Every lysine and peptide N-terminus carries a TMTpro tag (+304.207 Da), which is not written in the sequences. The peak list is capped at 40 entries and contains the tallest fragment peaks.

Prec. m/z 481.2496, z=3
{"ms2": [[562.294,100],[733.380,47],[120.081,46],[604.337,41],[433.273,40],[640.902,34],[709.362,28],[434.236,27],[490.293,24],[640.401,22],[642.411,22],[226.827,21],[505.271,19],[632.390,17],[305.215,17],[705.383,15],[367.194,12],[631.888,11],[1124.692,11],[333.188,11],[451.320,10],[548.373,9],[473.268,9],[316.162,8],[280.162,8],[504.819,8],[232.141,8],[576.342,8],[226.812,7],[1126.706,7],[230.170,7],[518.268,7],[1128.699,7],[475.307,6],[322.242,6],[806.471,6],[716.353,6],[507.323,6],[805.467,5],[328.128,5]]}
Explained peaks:
120.081 → imm. F
232.141 → y_2
305.215 → tag ion
316.162 → y_3-NH3
333.188 → y_3
433.273 → b_1
434.236 → y_4
473.268 → b_2-NH3
490.293 → b_2
505.271 → y_5
562.294 → y_6
576.342 → a_3
604.337 → b_3
705.383 → a_4
709.362 → y_7
716.353 → b_4-NH3
733.380 → b_4
Call: QGNEFGATTGR, confident
Elemental formula: C54[13C]7H97N17[15N]2O21; Monoisotopic mass: 1440.7282 Da; Backbone bonds with an ion: 9 of 10

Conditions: The digest was prepared with trypsin. These spectra were measured on Orbitrap Fusion Lumos.